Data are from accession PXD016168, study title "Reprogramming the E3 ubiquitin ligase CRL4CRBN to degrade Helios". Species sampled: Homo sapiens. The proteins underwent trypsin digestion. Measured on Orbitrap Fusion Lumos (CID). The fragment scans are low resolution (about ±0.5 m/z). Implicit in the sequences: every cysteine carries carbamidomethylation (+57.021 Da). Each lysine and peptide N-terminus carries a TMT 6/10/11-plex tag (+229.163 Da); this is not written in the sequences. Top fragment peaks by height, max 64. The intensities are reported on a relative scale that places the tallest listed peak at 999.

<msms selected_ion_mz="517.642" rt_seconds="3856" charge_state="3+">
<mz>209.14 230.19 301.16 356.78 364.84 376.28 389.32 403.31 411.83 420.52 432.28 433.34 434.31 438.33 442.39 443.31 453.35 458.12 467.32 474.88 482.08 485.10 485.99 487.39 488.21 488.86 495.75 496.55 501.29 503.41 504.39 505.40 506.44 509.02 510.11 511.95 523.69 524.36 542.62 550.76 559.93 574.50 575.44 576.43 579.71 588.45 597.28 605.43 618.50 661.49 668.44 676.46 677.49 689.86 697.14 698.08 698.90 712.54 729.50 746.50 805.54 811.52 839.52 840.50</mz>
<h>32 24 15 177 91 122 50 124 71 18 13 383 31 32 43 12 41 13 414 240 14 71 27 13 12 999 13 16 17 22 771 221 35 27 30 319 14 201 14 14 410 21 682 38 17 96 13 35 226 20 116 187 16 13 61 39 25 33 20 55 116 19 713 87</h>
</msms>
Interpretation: YIVAYHAAGK
Confidence: very strong, 99%
Modifications: only the fixed ones; Intensity explained: 71%; Protein match: Pseudouridylate synthase 7 homolog (PUS7, Q96PZ0); Residues: 230-239
Fragment matches: y(1) 376.28, y(2) 433.34, y(3) 504.39, y(4) 575.44, y(5) 712.54, y(5)²⁺ 356.78, y(6)²⁺ 438.33, b(3) 605.43, b(4) 676.46, b(5) 839.52, b(6)²⁺ 488.86, b(7)²⁺ 524.36, b(8)²⁺ 559.93, b(9)²⁺ 588.45, prec-H2O³⁺ 511.95, y(2) iso1 434.31, y(3) iso1 505.40, y(4) iso1 576.43, b(4) iso1 677.49, b(5) iso1 840.50